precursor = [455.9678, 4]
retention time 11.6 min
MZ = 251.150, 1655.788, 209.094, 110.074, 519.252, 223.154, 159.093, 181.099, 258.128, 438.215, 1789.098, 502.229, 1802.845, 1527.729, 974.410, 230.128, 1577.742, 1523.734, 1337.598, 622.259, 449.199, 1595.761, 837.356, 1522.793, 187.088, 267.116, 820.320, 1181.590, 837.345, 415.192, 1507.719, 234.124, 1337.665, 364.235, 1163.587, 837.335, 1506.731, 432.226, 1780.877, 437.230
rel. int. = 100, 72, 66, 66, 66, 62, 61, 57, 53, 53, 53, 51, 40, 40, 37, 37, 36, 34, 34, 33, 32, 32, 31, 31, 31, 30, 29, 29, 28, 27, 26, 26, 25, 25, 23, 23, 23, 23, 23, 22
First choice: EPAWLHIHGGTCSRQE, 90%
Formula: C78H117N25O24S
Precursor mass error: -0.2 ppm
Cleavages seen: 6 of 15
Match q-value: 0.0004
Species: Homo sapiens
Neutral mass: 1819.842 Da
Residues whose order the peaks leave open: E1-A3, W4-I7, G9-T11, R14-E16
Peak identities:
- 110.074: imm(H)
- 159.093: imm(W)
- 209.094: b2-H2O
- 223.154: internal LH-CO
- 251.150: internal LH
- 364.235: internal LHI
- 415.192: y3-NH3
- 432.226: y3
- 437.230: internal WLH
- 502.229: y4-NH3
- 519.252: y4
- 622.259: y5
- 820.320: y8-NH3
- 837.356: y8
- 974.410: y9
- 1181.590: b11-H2O
- 1523.734: y13
- 1527.729: b14-H2O
- 1577.742: y14-NH3
- 1655.788: b15-H2O

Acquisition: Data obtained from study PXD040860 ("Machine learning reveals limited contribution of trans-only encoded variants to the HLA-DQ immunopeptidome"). Species sampled: Homo sapiens. The sample: run type: fraction series; strain: IHW09090; material: HLA-homozygous B lymphoblastoid cells; medium: RPMI with 15% fetal bovine serum and sodium pyruvate; extract: HLA-DQ-bound peptides (SPVL3 antibody affinity eluate); fraction: RP-HPLC fraction 20. The peptides under study were measured in the absence of a protease digestion step. Note that the instrument was TripleTOF 5600.